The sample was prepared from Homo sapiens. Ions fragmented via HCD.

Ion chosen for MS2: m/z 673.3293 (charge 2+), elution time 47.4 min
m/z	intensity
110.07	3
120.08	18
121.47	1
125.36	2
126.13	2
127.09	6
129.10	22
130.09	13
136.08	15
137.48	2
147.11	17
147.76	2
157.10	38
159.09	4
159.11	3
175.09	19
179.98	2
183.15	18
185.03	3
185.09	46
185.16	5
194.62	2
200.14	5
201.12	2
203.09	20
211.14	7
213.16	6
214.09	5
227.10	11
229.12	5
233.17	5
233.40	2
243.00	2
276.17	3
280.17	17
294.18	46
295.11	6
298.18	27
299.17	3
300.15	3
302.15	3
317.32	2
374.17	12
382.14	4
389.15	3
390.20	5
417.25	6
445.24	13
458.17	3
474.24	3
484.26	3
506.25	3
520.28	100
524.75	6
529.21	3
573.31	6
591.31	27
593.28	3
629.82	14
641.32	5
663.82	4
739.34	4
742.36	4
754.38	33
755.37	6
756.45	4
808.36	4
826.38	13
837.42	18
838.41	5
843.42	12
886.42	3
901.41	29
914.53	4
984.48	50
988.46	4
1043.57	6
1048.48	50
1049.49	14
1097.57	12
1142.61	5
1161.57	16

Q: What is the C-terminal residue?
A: Residue: lysine (K).

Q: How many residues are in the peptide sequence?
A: It has 11 residues.

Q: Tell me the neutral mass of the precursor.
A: 1344.644 Da. Working: subtract the proton mass 1.00728 from the m/z, then multiply by 2.

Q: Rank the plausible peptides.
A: SPIFM[Oxidation]YAPEFK (near certain, 99%)

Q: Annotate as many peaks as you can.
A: immonium F (120.08); y1-H2O (129.10); y1-NH3 (130.09); immonium Y (136.08); y1 (147.11); a2 (157.10); int PI-CO (183.15); b2 (185.09); int PI (211.14); int PE (227.10); y2-H2O (276.17); b3-H2O (280.17); y2 (294.18); int FM[Oxidation] (295.11); b3 (298.18); int PEF (374.17); int M[Oxidation]YA (382.14); a4 (417.25); b4 (445.24); int FM[Oxidation]Y (458.17); y4 (520.28); y8^2+ (524.75); int FM[Oxidation]YA (529.21); y5-H2O (573.31); y5 (591.31); y10^2+ (629.82); y6 (754.38); b7-H2O (808.36); b7 (826.38); y7-CH4SO (837.42); y7 (901.41); y8-CH4SO (984.48); y8 (1048.48); y9-CH4SO (1097.57); y9 (1161.57)

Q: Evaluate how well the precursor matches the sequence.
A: The calculated m/z is 673.3285, so the error is +1.2 ppm.

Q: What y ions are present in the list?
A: y1, y2, y4, y5, y6, y7, y8, y9 and y10.

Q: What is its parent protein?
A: Thioredoxin-interacting protein (TXNIP, Q9H3M7), residues 361 to 371.